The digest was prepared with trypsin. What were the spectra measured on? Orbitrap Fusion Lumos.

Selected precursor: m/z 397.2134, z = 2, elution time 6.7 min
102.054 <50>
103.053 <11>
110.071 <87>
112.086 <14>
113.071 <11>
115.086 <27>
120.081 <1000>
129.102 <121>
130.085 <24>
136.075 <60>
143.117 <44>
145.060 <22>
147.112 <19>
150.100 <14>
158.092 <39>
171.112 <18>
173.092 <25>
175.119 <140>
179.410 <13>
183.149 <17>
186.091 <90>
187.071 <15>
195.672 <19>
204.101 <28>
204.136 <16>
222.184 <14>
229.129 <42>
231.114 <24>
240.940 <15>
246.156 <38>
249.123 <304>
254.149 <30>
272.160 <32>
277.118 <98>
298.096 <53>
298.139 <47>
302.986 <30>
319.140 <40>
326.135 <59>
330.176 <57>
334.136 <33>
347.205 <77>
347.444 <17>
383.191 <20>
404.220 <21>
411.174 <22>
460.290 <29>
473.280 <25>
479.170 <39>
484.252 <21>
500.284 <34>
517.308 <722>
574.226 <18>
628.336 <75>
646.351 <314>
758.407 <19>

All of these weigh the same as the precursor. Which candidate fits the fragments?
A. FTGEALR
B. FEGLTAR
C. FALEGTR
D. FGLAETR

Selected: B, FEGLTAR. Compare the matched b and y ions: 3 for A, 8 for B, 2 for C and 2 for D.

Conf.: 99%
Interpreted peaks: y1 +R 175.119, y2 +A 246.156, y3 +T 347.205, y4 +L 460.290, y5 +G 517.308, y6 +E 646.351, b2 +FE 277.118, b3 +G 334.136, y1-NH3 158.092, y2-NH3 229.129, y3-NH3 330.176, y5-NH3 500.284, y6-H2O 628.336, a2 249.123, internal-GL-CO 143.117, internal-GL 171.112, internal-TA 173.092, internal-EG 187.071, internal-GLT-H2O 254.149, internal-GLT 272.160, imm E 102.054, imm R-NH3 112.086, imm F 120.081